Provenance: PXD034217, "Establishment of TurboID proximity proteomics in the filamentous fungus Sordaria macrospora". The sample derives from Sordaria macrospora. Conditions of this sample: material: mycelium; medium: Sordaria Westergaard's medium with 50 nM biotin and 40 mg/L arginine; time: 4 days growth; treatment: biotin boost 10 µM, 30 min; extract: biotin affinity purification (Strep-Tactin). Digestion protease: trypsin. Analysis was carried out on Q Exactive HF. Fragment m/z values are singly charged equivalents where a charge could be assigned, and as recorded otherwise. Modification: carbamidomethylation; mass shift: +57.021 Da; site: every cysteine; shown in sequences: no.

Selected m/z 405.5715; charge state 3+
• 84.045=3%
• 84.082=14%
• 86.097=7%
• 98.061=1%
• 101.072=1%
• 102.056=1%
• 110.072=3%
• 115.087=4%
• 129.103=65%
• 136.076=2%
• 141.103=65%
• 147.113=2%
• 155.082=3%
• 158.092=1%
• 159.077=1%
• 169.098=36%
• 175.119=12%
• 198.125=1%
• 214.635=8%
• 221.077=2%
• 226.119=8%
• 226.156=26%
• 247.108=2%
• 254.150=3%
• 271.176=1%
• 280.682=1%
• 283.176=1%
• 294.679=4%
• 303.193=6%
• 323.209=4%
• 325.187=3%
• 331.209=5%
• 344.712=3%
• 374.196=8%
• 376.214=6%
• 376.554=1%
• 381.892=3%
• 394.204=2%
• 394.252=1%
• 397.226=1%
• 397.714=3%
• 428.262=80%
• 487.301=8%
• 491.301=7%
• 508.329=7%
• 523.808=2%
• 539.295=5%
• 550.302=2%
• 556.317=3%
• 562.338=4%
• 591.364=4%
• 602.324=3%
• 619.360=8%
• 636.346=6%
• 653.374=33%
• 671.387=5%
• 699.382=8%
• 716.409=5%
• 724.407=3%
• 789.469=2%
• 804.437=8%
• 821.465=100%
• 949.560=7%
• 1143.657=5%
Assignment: APPKPAPQPGVR
Assignment confidence: 0.99
Molecular formula: C55H91N17O14
Error: -0.4 ppm
Bonds covered: 10 of 11
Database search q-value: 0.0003
Source protein: Phosphoacetylglucosamine mutase (SMACR_05188, A0A8S8ZSI7)
Protein's organism: Sordaria macrospora
Measured neutral mass: 1213.693 Da
What each peak is: {"Imm-Q-NH3": 84.045, "Imm-K-NH3": 84.082, "Imm-Q": 101.072, "a2": 141.103, "internal PG": 155.082, "y1-NH3": 158.092, "b2": 169.098, "y1": 175.119, "internal PQ-CO": 198.125, "y4^2": 214.635, "internal PQ": 226.119, "internal PK": 226.156, "internal PGV": 254.150, "internal PPK": 323.209, "y3": 331.209, "y11^3": 381.892, "y4": 428.262, "b5": 491.301, "y10^2": 523.808, "y5-NH3": 539.295, "y5": 556.317, "b6": 562.338, "internal PKPAPQ": 619.360, "y6-NH3": 636.346, "y6": 653.374, "y7": 724.407, "y8-NH3": 804.437, "y8": 821.465, "y9": 949.560, "y11": 1143.657}